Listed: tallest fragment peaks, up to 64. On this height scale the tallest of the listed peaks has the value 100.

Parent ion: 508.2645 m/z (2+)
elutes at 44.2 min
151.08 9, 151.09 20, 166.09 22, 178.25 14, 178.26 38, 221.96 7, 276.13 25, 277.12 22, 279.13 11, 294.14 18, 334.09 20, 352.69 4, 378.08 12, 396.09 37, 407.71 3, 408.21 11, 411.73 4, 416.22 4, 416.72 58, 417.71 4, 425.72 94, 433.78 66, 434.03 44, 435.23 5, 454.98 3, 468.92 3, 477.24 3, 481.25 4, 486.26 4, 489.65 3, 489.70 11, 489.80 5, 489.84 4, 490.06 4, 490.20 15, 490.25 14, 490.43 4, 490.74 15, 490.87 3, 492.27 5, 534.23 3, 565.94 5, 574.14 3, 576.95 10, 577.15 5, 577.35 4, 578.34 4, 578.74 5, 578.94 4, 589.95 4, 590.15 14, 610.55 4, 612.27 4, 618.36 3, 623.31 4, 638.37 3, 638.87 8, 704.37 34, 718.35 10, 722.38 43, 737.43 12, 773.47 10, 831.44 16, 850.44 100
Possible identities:
#1 SPIHTSVQF [high]
Modified residues: none
Calculated mass: 1014.5134 Da
Error: +1.0 ppm
Intensity explained: 48%
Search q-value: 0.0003
Source protein: Calcium-binding and coiled-coil domain-containing protein 1 (CALCOCO1, Q9P1Z2)
Position in protein: 77-85
Taxon: Homo sapiens
Annotated peaks: b8 850.44; b8^2+ 425.72; b8-18^2+ 416.72; b7 722.38; b7-18 704.37; y2-18 276.13; y2-17 277.12; y1 166.09; y2 294.14; y7 831.44; y6 718.35; b4 435.23; b6 623.31; y7^2+ 416.22; b7-18^2+ 352.69

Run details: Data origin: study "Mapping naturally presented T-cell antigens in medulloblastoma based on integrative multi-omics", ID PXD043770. The biological source of the sample is Homo sapiens. Recorded for this sample: material: brain tumor tissue; clinical group: medulloblastoma; extract: HLA class I immunoprecipitation (W6/32). The peptides under study were measured in the absence of a protease digestion step. Fragmentation by CID; spectra measured on Orbitrap Fusion Lumos.